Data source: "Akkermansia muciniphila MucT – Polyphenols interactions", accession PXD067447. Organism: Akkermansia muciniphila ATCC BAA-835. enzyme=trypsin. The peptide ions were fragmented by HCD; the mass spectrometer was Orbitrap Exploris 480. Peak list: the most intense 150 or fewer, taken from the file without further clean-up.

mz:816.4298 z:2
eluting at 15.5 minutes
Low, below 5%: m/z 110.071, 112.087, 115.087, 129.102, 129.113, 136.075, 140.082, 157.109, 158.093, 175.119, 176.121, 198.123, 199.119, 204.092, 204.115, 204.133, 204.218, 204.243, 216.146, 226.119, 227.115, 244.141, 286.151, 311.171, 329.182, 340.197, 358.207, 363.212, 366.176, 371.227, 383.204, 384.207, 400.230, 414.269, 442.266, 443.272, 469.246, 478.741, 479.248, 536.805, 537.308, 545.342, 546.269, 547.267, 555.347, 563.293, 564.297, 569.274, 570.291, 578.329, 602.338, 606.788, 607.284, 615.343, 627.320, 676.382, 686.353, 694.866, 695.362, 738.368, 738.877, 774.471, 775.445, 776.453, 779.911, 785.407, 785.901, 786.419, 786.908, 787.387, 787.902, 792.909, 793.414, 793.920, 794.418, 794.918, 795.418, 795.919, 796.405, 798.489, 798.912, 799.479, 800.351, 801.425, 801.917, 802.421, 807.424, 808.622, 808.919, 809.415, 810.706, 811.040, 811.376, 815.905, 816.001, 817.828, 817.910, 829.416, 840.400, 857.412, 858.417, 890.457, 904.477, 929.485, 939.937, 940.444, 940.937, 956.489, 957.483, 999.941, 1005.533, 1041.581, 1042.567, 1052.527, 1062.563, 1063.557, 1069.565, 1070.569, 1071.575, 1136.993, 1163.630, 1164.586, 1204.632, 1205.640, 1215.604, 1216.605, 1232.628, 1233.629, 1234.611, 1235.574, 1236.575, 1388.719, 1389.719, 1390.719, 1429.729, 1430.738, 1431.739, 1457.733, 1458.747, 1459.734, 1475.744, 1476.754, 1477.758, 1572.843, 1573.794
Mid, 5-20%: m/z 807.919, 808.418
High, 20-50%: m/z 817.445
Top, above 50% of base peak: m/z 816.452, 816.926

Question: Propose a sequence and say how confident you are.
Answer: RSPQTGTEVIYPQR
Assignment confidence: very strong

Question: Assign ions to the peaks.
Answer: 175.119: y1 | 400.230: y3 | 563.293: y4 | 676.382: y5 | 775.445: y6 | 904.477: y7 | 1005.533: y8 | 1062.563: y9 | 1388.719: y12 | 694.866: y12++ | 1475.744: y13 | 738.368: y13++ | 244.141: b2 | 469.246: b4 | 570.291: b5 | 627.320: b6 | 857.412: b8 | 956.489: b9 | 478.741: b9++ | 1069.565: b10 | 1232.628: b11 | 1457.733: b13 | 157.109: y1-H2O | 158.093: y1-NH3 | 286.151: y2-NH3 | 383.204: y3-NH3 | 546.269: y4-NH3 | 686.353: y12-NH3++ | 227.115: b2-NH3 | 1052.527: b10-NH3 | 1215.604: b11-NH3 | 129.113: a1 | 216.146: a2 | 829.416: a8 | 1204.632: a11 | 807.424: precursor-H2O++ | 807.919: precursor-NH3++ | 198.123: int PQ-CO | 226.119: int PQ | 112.087: imm R-NH3 | 136.075: imm Y | 176.121: y1 iso1 | 384.207: y3-NH3 iso1 | 547.267: y4-NH3 iso1 | 564.297: y4 iso1 | 695.362: y12++ iso1 | 776.453: y6 iso1 | 808.418: precursor-NH3++ iso1 | 808.919: precursor-NH3++ iso2 | 809.415: precursor-NH3++ iso3 | 858.417: b8 iso1 | 1070.569: b10 iso1 | 1071.575: b10 iso2 | 1205.640: a11 iso1 | 1216.605: b11-NH3 iso1 | 1233.629: b11 iso1 | 1389.719: y12 iso1 | 1390.719: y12 iso2 | 1458.747: b13 iso1 | 1476.754: y13 iso1 | 1477.758: y13 iso2

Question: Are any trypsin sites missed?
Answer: 1: after R1.

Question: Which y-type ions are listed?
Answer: y1, y3, y4, y5, y6, y7, y8, y9, y12 and y13.